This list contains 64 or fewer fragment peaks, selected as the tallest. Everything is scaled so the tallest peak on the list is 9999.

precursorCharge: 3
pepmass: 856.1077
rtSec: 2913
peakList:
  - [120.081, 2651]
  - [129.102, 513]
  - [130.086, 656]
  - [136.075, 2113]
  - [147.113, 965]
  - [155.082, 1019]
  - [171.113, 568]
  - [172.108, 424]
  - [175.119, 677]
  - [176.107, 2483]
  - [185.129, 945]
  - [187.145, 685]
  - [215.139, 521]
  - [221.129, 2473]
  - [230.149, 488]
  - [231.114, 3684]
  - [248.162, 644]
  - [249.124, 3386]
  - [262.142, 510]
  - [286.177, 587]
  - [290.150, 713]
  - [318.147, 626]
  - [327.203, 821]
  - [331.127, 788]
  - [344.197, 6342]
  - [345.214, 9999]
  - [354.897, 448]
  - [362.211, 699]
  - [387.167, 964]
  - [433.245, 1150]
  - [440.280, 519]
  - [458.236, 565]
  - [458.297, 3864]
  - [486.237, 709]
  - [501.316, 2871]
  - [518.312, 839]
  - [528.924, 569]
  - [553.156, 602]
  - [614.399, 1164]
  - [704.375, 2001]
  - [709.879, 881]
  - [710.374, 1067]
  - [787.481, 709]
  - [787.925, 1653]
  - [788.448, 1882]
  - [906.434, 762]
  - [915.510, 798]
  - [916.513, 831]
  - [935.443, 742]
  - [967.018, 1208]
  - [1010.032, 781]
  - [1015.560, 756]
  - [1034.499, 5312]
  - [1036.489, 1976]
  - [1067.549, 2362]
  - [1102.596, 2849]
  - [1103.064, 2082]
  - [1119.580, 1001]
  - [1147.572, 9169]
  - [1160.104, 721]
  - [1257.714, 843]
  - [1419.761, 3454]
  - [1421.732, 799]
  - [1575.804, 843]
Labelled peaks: 147.113 = y1 +K, 248.162 = y2 +T, 345.214 = y3 +P, 458.297 = y4 +L, 916.513 = y8, 1015.560 = y9 +V, 1102.596 = y10 +S, 1419.761 = y13 +PGY, 710.374 = y13^2+, 518.312 = b4, 704.375 = b6 +AD, 906.434 = b8 +SD, 1034.499 = b9 +Q, 1147.572 = b10 +L, 129.102 = y1-H2O, 130.086 = y1-NH3, 230.149 = y2-H2O, 327.203 = y3-H2O, 440.280 = y4-H2O, 1119.580 = a10, 155.082 = int(PG), 185.129 = int(IA), 187.145 = int(TI-CO), 215.139 = int(TI), 221.129 = int(FT-CO), 231.114 = int(FT-H2O), 249.124 = int(FT), 286.177 = int(TIA), 318.147 = int(PGY), 331.127 = int(SDQ), 344.197 = int(FTI-H2O), 362.211 = int(FTI), 433.245 = int(FTIA), 120.081 = imm(F), 136.075 = imm(Y)
Suggested sequence: RFTIADSDQLPGYSVETN[Deamidated]ILPTK (99%)
Chemical formula: C114H180N28O39
Monoisotopic mass: 2565.2962 Da
Intensity explained: 70%
Bonds covered: 12 of 22
Order not shown by the fragments: R1-I4, A5-D6, S7-D8, P11-Y13, E16-I19

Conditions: Origin (species): Homo sapiens. Enzyme used for proteolysis: trypsin. Fragmented by HCD.